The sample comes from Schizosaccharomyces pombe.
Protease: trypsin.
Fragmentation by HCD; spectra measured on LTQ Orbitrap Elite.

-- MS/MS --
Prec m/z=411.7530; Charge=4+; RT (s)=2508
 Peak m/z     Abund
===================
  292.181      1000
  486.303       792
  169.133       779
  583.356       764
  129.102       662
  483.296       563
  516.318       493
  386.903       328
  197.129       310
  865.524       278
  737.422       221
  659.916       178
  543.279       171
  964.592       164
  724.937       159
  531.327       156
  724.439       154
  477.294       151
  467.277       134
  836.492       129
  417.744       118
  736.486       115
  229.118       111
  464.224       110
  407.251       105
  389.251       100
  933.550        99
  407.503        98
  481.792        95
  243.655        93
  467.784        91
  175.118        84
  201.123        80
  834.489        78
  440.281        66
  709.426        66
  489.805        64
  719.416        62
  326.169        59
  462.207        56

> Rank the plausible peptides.
PVEAIRPAVKPPTIR, probability 99%

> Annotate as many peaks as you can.
y1: 175.12
y3: 389.25
y4: 486.30
y4++: 243.66
y5: 583.36
y5++: 292.18
y9++: 489.81
y12++: 659.92
y12+++: 440.28
y13++: 724.44
y13+++: 483.30
y14+++: 516.32
b2: 197.13
b3: 326.17
b8: 834.49
b8++: 417.74
b9: 933.55
b9++: 467.28
b10++: 531.33
b11+++: 386.90
a2: 169.13
parent-H2O++++: 407.25
VE-CO internal: 201.12
VE internal: 229.12
parent-H2O++++ isotope: 407.50
y13++ isotope: 724.94

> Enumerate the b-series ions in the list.
b2, b3, b8, b9, b10 and b11.

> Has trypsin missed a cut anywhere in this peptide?
No missed sites.